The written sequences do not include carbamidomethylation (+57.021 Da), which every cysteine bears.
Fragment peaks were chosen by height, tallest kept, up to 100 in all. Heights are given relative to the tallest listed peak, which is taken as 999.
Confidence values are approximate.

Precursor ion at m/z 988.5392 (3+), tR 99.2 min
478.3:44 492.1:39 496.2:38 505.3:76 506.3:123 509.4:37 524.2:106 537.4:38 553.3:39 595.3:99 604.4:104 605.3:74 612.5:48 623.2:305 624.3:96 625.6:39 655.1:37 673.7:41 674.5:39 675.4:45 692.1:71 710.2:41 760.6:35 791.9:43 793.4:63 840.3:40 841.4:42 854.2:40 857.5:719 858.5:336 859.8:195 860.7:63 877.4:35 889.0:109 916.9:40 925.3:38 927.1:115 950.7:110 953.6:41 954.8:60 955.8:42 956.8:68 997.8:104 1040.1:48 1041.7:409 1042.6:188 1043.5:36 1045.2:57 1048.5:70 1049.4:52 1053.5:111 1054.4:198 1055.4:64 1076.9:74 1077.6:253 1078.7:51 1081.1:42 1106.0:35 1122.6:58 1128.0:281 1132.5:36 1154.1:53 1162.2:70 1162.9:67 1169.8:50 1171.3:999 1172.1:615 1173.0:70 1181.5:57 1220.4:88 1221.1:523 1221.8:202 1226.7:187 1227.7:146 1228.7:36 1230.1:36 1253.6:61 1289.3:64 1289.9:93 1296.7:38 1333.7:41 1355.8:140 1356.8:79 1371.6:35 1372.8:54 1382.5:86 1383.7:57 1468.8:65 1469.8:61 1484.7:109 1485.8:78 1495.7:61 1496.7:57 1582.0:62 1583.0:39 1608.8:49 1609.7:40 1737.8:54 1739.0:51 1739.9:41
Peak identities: 505.3: y5, 604.4: y6, 857.5: y9, 1041.7: y11, 1169.8: y12, 1226.7: y13, 1355.8: y14, 1468.8: y15, 1582.0: y16, 1048.5: y22++, 1077.6: y23++, 1128.0: y24++, 1171.3: y25++, 1289.3: y27++, 859.8: y27+++, 524.2: b5, 623.2: b6, 925.3: b10, 1053.5: b12, 1253.6: b14, 1382.5: b15, 1495.7: b16, 1608.8: b17, 1737.8: b18, 997.8: b21++, 1054.4: b22++, 506.3: b5-H2O, 793.4: b8-H2O, 595.3: a6, 889.0: b19-H2O++ or y28+++, 1221.1: y26++ or b26-H2O++, 624.3: b6 iso1, 858.5: y9 iso1, 1042.6: y11 iso1, 1227.7: y13 iso1, 1356.8: y14 iso1, 1383.7: b15 iso1, 1469.8: y15 iso1, 1496.7: b16 iso1, 1583.0: y16 iso1, 1609.7: b17 iso1, 1739.0: b18 iso1
Top candidate: DALSHVSTGGGASLELLEGKALPGVVALSSK (confident)
Calculated monoisotopic mass: 2962.5975 Da | Matched intensity: 65% | Backbone bonds with an ion: 19 of 30 | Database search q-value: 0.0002 | Residues the ladder does not order: D1-S4, G11-A12, S13-L14, P23-V25, A27-K31

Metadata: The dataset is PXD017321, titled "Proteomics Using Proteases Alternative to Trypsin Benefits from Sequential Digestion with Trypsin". Sample source (organism): Schizosaccharomyces pombe OY26. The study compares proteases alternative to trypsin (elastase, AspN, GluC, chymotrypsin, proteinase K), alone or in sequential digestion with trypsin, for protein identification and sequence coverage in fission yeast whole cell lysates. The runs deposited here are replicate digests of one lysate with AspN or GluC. Sample details: strain: oy26; material: whole cell lysate; extract: in-gel digest with AspN. Proteolytic enzyme: Asp-N. Acquired on LTQ Orbitrap Elite with CID. Fragment tolerance: 0.5 m/z.